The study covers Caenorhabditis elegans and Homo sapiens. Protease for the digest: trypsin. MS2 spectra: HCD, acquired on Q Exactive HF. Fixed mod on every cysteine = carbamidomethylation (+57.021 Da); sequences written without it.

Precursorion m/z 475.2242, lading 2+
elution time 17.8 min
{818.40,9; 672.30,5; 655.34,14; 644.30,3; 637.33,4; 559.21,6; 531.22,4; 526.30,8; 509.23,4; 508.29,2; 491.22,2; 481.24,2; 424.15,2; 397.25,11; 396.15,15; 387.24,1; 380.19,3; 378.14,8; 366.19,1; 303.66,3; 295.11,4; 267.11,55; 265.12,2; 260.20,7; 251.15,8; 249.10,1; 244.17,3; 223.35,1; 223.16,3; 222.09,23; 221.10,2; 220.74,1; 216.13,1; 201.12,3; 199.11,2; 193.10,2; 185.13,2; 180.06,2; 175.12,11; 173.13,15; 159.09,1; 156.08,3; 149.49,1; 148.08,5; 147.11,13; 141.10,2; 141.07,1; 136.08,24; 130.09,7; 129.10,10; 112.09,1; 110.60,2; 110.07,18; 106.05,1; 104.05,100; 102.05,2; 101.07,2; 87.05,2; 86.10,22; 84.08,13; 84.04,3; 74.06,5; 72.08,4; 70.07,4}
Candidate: MYEEHLK, probability 0.99
Molecular formula: C42H64N10O13S
Calculated monoisotopic mass: 948.4375 Da
Mass error: -3.8 ppm
Bonds covered: 6 of 6
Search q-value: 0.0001
Source protein: Enhancer of rudimentary homolog (ERH, P84090)
Measured neutral mass: 948.434 Da
Order not shown by the fragments: none
Peaks accounted for:
- 84.04: imm. E-H2O
- 84.08: imm. K-NH3
- 86.10: imm. L/I
- 102.05: imm. E
- 104.05: imm. M
- 110.07: imm. H
- 129.10: y1-H2O+
- 130.09: y1-NH3+
- 136.08: imm. Y
- 147.11: y1+
- 223.16: int HL-CO
- 251.15: int HL
- 260.20: y2+
- 267.11: a2+
- 295.11: b2+
- 378.14: int EEH-H2O
- 380.19: int EHL
- 396.15: int EEH
- 397.25: y3+
- 424.15: b3+
- 508.29: y4-H2O+
- 509.23: int EEHL
- 526.30: y4+
- 559.21: int YEEH
- 637.33: y5-H2O+
- 655.34: y5+
- 818.40: y6+